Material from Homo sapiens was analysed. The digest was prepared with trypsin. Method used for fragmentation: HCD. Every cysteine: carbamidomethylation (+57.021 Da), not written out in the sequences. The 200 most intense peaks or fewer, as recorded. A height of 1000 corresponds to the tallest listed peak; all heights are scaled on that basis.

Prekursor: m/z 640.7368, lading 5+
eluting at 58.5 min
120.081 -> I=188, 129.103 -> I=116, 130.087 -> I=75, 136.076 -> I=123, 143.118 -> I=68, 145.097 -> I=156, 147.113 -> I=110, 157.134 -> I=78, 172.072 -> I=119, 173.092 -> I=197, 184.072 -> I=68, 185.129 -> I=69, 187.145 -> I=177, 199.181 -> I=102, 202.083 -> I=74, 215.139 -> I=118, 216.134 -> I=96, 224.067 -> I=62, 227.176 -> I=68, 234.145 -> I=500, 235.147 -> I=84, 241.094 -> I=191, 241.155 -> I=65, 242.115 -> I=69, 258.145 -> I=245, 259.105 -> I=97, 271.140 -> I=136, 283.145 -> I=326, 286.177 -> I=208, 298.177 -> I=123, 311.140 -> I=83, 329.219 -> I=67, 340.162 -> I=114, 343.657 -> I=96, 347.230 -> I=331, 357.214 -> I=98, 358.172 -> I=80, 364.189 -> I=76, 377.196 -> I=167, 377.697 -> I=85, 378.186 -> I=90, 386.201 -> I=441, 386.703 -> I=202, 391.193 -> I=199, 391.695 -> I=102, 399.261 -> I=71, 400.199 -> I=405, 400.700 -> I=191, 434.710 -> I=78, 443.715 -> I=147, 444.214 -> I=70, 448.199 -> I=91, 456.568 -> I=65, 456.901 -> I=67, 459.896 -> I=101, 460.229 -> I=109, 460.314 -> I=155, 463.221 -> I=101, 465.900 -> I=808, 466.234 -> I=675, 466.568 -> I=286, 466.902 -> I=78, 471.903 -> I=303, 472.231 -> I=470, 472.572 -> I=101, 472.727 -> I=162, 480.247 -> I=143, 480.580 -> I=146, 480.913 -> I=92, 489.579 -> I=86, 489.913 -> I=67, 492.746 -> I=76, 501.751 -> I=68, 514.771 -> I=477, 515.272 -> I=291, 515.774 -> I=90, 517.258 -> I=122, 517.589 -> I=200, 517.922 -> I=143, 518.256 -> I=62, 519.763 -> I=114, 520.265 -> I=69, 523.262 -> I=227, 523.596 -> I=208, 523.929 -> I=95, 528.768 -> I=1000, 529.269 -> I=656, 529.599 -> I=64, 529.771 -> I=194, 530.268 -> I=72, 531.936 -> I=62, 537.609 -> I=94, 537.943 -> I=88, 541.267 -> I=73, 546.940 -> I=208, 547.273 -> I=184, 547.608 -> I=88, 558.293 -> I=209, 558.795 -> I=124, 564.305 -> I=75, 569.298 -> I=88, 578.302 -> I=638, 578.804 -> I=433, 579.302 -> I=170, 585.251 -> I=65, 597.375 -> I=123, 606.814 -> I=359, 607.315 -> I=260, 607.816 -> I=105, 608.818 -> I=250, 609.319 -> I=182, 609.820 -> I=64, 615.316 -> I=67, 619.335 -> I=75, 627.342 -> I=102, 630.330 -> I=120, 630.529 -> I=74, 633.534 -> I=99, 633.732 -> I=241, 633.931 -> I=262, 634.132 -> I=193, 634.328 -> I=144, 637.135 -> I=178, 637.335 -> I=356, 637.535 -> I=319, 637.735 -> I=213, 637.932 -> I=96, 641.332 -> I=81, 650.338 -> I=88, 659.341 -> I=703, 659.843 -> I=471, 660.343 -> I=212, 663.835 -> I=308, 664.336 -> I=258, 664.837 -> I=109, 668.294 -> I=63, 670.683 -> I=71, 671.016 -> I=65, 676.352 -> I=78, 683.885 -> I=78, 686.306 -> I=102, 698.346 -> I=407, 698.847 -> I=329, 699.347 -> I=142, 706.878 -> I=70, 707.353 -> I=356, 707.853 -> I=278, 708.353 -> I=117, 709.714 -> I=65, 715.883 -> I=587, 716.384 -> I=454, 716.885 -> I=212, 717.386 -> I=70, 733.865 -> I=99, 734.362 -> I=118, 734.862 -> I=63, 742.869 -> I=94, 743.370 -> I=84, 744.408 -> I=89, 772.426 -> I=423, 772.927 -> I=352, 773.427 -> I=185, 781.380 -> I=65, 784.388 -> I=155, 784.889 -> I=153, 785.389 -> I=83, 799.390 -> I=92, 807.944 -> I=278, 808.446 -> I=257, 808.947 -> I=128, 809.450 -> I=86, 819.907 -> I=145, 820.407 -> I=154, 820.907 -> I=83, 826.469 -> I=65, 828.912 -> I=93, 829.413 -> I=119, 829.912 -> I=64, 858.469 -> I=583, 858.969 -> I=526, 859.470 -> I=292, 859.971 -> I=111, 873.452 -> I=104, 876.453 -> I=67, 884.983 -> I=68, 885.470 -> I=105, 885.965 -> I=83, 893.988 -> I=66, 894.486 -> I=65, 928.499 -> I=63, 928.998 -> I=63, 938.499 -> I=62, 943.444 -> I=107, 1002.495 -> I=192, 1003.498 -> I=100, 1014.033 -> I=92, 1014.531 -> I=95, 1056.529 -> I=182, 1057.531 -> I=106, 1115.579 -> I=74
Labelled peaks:
y1 147.113
y2 234.145
y3 347.230
y4 460.314
y5 597.375
y6 744.408
y7 873.452
y8 1002.495
y8^2 501.751
y9 1115.579
y9^2 558.293
y10^2 608.818
y11^2 659.341
y12^2 715.883
y13^2 772.426
y14^2 807.944
y15^2 858.469
y16^2 893.988
b2 311.140
b3 448.199
b5 686.306
b5^2 343.657
b6 799.390
b6^2 400.199
b7^2 443.715
b8 943.444
b8^2 472.231
b9 1056.529
b9^2 528.768
b10^2 578.302
b11^2 606.814
b12^2 663.835
b13^2 707.353
b13^3 471.903
b14^2 742.869
b16^2 828.912
y1-H2O 129.103
y1-NH3 130.087
y2-H2O 216.134
y3-H2O 329.219
y7-CH4SO 809.450
y8-CH4SO 938.499
y8-H2O^2 492.746
y11-CH4SO^2 627.342
y11-H2O^2 650.338
y12-CH4SO^2 683.885
y12-H2O^2 706.878
y15-CH4SO^2 826.469
y16-H2O^2 884.983
y16-NH3^2 885.470
y17-H2O^2 928.499
y19-H2O^2 1014.033
b5-H2O 668.294
b6-H2O 781.380
b6-H2O^2 391.193
b7-H2O^2 434.710
b8-H2O^2 463.221
b9-H2O^2 519.763
b10-H2O^2 569.298
b13-H2O^2 698.346
b14-H2O^2 733.865
b14-NH3^2 734.362
b15-H2O^2 784.388
b16-H2O^2 819.907
b17-H2O^2 876.453
a2 283.145
precursor-H2O^5 637.135
precursor-NH3^5 637.335
AT-CO internal 145.097
AL-CO internal 157.134
GN internal 172.072
AT internal 173.092
NS-H2O internal 184.072
AL internal 185.129
TI-CO internal 187.145
LL-CO internal 199.181
NS internal 202.083
TI internal 215.139
LL internal 227.176
GNS-H2O internal 241.094
ISG internal 258.145
GNS internal 259.105
VGN internal 271.140
TAL internal 286.177
SGIV internal 357.214
VGNS internal 358.172
TALL internal 399.261
immonium F 120.081
immonium Y 136.076
y2 13C 235.147
b6-H2O^2 13C 391.695
b6^2 13C 400.700
b7^2 13C 444.214
b9-H2O^2 13C 520.265
b9^2 13C 529.269
b9^2 13C2 529.771
b9^2 13C3 530.268
y9^2 13C 558.795
b10^2 13C 578.804
b10^2 13C2 579.302
b11^2 13C 607.315
b11^2 13C2 607.816
y10^2 13C 609.319
y10^2 13C2 609.820
precursor-NH3^5 13C 637.535
precursor-NH3^5 13C2 637.735
precursor-NH3^5 13C3 637.932
y11^2 13C 659.843
y11^2 13C2 660.343
b12^2 13C 664.336
b12^2 13C2 664.837
b13-H2O^2 13C 698.847
b13-H2O^2 13C2 699.347
b13^2 13C 707.853
b13^2 13C2 708.353
y12^2 13C 716.384
y12^2 13C2 716.885
y12^2 13C3 717.386
b14-NH3^2 13C 734.862
b14^2 13C 743.370
y13^2 13C 772.927
y13^2 13C2 773.427
b15-H2O^2 13C 784.889
b15-H2O^2 13C2 785.389
y14^2 13C 808.446
y14^2 13C2 808.947
b16-H2O^2 13C 820.407
b16-H2O^2 13C2 820.907
b16^2 13C 829.413
b16^2 13C2 829.912
y15^2 13C 858.969
y15^2 13C2 859.470
y15^2 13C3 859.971
y16-NH3^2 13C 885.965
y16^2 13C 894.486
y17-H2O^2 13C 928.998
y8 13C 1003.498
y19-H2O^2 13C 1014.531
b9 13C 1057.531
Best hit: FYHHTISGIVGNSATALLTTIEEM(ox)HLLSK
Assignment confidence: 0.99
Other possibilities: -
Mods: oxidation on M24 | Chemical formula: C143H227N37O44S | Precursor mass error: +2.9 ppm | Precursor neutral mass: 3198.648 Da | Stretches of unproven order: F1-Y2, H4-T5